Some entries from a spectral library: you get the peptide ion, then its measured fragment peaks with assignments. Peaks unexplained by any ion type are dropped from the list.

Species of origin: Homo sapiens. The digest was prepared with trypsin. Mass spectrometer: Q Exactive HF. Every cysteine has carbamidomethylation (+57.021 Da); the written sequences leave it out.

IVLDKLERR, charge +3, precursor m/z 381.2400
• '175.119' '12' (y1)
• '185.166' '40' (a2)
• '213.162' '11' (b2)
• '331.221' '11' (y2)
• '351.224' '58' (y5++)
• '408.741' '12' (y6++)
• '465.280' '100' (y7++)
• '514.816' '59' (y8++)
How sure: 99%

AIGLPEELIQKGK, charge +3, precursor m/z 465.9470
• '129.102' '19' (y1-H2O)
• '130.086' '5' (y1-NH3)
• '143.118' '28' (internal IG-CO)
• '147.113' '6' (y1)
• '157.133' '100' (a2)
• '171.112' '5' (internal IG)
• '185.128' '20' (b2)
• '199.108' '20' (internal PE-CO)
• '204.134' '15' (y2)
• '227.102' '29' (internal PE)
• '242.150' '20' (b3)
• '332.229' '10' (y3)
• '356.145' '17' (internal PEE)
• '442.275' '5' (y4-H2O)
• '443.261' '7' (y4-NH3)
• '460.289' '12' (y4)
• '469.231' '13' (internal LPEE)
• '512.294' '6' (y9-H2O++)
• '521.300' '66' (y9++)
• '573.373' '14' (y5)
• '582.311' '5' (internal PEELI)
• '686.453' '9' (y6)
• '815.495' '22' (y7)
• '944.538' '12' (y8)
• '1041.594' '10' (y9)
How sure: 99%

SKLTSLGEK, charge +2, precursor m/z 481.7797
• '129.102' '100' (y1-H2O)
• '130.086' '4' (y1-NH3)
• '147.113' '9' (y1)
• '171.113' '4' (internal LG)
• '198.124' '6' (b2-H2O)
• '199.107' '1' (b2-NH3)
• '215.139' '1' (internal LT)
• '216.134' '20' (b2)
• '258.144' '4' (y2-H2O)
• '276.156' '2' (y2)
• '311.207' '6' (b3-H2O)
• '329.217' '8' (b3)
• '333.177' '13' (y3)
• '438.266' '4' (y8++)
• '446.261' '7' (y4)
• '533.291' '9' (y5)
• '616.333' '1' (y6-H2O)
• '634.340' '29' (y6)
• '729.409' '4' (y7-H2O)
• '747.424' '43' (y7)
How sure: 99%

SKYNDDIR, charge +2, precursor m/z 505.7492
• '136.076' '17' (imm(Y))
• '175.120' '36' (y1)
• '199.107' '4' (b2-NH3)
• '216.135' '15' (b2)
• '288.203' '100' (y2)
• '361.184' '5' (b3-H2O)
• '379.199' '5' (b3)
• '403.230' '8' (y3)
• '632.299' '30' (y5)
• '778.333' '5' (y6-NH3)
• '795.363' '77' (y6)
How sure: 99%

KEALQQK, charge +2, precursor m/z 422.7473
• '101.071' '17' (imm(Q))
• '129.102' '100' (y1-H2O)
• '130.086' '8' (y1-NH3)
• '147.112' '15' (y1)
• '213.124' '7' (b4-NH3++)
• '240.134' '27' (b2-H2O)
• '258.144' '6' (b2)
• '275.172' '9' (y2)
• '385.216' '6' (y3-H2O)
• '386.207' '6' (y3-NH3)
• '403.227' '22' (y3)
• '414.229' '29' (precursor-NH3++)
• '587.349' '28' (y5)
• '698.382' '7' (b6)
• '716.394' '25' (y6)
How sure: 95%